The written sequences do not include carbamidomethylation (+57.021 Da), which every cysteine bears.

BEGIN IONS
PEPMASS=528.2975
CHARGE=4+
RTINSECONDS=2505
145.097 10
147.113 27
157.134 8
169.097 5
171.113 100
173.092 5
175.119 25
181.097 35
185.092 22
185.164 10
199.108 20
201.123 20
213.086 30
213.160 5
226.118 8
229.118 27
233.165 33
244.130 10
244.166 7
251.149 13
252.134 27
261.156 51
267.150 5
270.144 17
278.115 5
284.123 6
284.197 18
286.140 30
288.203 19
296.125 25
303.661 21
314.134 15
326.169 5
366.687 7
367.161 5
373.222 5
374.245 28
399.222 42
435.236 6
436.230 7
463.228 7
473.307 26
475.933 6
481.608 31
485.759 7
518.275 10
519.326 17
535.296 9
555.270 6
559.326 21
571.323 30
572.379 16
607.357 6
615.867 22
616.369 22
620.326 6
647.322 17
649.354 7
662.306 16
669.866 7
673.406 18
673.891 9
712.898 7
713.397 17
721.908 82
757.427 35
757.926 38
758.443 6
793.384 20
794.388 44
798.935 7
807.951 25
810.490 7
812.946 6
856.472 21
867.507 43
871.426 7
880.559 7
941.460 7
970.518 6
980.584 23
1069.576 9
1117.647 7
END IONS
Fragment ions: 145.097 internal TA-CO, 147.113 y1, 169.097 internal AP, 171.113 b2, 173.092 internal TA, 181.097 internal PT-H2O, 185.092 internal DP-CO, 185.164 internal VL-CO, 199.108 internal PT, 201.123 internal TV, 213.086 internal DP, 213.160 internal VL, 229.118 internal LD, 244.130 y2-NH3, 251.149 internal IH, 252.134 internal PTA-H2O, 261.156 y2, 270.144 internal PTA, 284.123 internal APD, 284.197 b3, 286.140 internal GLD, 296.125 internal DPT-H2O, 314.134 internal DPT, 326.169 internal LDP, 373.222 y10+++, 374.245 y3, 399.222 b4, 463.228 internal PDIH, 473.307 y4, 481.608 y13+++, 559.326 y10++, 571.323 y16+++, 572.379 y5, 607.357 y11-NH3++, 615.867 y11++, 616.369 y11++ isotope, 712.898 y13-H2O++, 713.397 y13-NH3++, 721.908 y13++, 757.427 y14++, 757.926 y14++ isotope, 798.935 y15-H2O++, 807.951 y15++, 810.490 y7, 856.472 y16++, 867.507 y8, 970.518 y18++, 980.584 y9, 1117.647 y10
Ranked matches:
1) LGLDPTAPDIHIGHTVVLNK (confidence 99%)
PTMs: none
Elemental formula: C95H156N26O28
Monoisotopic mass: 2109.1582 Da
Error: +1.3 ppm
Cleavages seen: 16 of 19

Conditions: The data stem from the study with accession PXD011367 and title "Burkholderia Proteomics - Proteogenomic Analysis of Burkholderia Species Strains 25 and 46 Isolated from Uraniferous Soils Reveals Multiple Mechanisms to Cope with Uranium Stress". The specimen is from Burkholderia sp. H5.7(2011). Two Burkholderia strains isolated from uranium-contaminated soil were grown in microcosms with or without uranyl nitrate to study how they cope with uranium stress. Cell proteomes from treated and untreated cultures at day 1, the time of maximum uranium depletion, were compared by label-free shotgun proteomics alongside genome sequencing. Enzyme used for proteolysis: trypsin. What were the spectra measured on? Q Exactive.